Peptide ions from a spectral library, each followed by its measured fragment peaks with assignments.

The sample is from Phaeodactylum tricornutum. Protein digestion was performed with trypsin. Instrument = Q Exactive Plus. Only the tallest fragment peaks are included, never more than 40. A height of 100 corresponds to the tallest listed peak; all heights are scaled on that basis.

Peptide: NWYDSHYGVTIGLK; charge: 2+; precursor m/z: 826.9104
m=120.08 h=24 | m=129.10 h=60 = y1-H2O | m=130.06 h=19 | m=130.09 h=27 = y1-NH3
m=136.08 h=37 = immonium Y | m=141.10 h=10 | m=142.06 h=12 | m=143.12 h=9
m=147.11 h=43 = y1 | m=159.09 h=34 = immonium W | m=175.12 h=15 | m=187.14 h=11 = internal TI-CO
m=201.12 h=11 = internal VT | m=213.09 h=9 | m=215.14 h=12 = internal TI | m=230.11 h=53
m=244.09 h=18 | m=256.11 h=16 | m=260.20 h=13 = y2 | m=273.13 h=100 = a2
m=283.12 h=9 = b2-H2O | m=284.10 h=13 = b2-NH3 | m=300.15 h=17 | m=301.13 h=42 = b2
m=317.22 h=40 = y3 | m=391.16 h=14 | m=430.30 h=13 = y4 | m=464.19 h=14 = b3
m=496.29 h=8 | m=503.19 h=8 = internal YDSH | m=531.35 h=20 = y5 | m=676.85 h=16 = y12^2
m=687.44 h=33 = y7 | m=769.89 h=9 = y13^2 | m=850.50 h=33 = y8 | m=897.49 h=9
m=987.56 h=16 = y9 | m=1074.60 h=19 = y10 | m=1189.62 h=23 = y11 | m=1352.68 h=27 = y12
Match confidence: 0.99